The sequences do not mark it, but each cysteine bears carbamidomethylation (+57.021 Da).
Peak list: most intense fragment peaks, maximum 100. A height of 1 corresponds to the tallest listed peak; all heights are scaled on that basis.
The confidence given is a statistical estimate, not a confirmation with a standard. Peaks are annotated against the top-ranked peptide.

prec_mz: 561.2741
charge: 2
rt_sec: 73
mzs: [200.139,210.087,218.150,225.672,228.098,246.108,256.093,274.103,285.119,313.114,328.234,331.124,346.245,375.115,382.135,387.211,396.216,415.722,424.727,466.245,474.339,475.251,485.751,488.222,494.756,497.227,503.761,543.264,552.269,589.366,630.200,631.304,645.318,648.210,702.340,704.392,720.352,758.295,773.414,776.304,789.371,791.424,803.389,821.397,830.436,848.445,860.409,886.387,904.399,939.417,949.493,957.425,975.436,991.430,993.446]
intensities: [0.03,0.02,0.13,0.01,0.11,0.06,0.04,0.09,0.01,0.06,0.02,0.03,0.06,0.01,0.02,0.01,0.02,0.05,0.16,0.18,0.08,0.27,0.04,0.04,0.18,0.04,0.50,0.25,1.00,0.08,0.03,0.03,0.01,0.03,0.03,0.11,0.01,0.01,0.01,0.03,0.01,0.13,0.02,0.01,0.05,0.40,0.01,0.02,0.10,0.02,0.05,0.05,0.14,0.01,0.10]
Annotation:
y2 218.150
y3 346.245
y4 474.339
y5 589.366
y6 704.392
y7 791.424
y7^2+ 396.216
y8 848.445
y8^2+ 424.727
y9 949.493
y9^2+ 475.251
y10^2+ 503.761
b3 274.103
b4 331.124
b7 648.210
b8 776.304
b9 904.399
b10 975.436
b10^2+ 488.222
y2-H2O 200.139
y3-H2O 328.234
y7-H2O 773.414
y7-H2O^2+ 387.211
y8-H2O 830.436
y8-H2O^2+ 415.722
y9-H2O^2+ 466.245
y10-H2O^2+ 494.756
b3-H2O 256.093
b4-H2O 313.114
b7-H2O 630.200
b8-H2O 758.295
b9-H2O 886.387
b10-H2O 957.425
a3 246.108
parent-H2O^2+ 552.269
internal GSDD 375.115
Top candidate: DGTGSDDKKAK 0.99
Modified residues: none | Calculated monoisotopic mass: 1120.5360 Da | Precursor error: -2.1 ppm | Share of listed intensity explained: 85% | Bonds covered: 10 of 10 | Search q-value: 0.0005 | Source protein: Microtubule-associated protein tau (MAPT, P10636) | Residues: 384-394 | Organism: Homo sapiens | Precursor neutral mass: 1120.534 Da | Order not shown by the fragments: none

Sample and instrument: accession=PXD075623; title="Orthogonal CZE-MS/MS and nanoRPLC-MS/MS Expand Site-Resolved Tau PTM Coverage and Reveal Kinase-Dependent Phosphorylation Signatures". The sample under study is from Homo sapiens. Protease used: trypsin. MS instrument: Orbitrap Exploris 480 | fragmentation: HCD.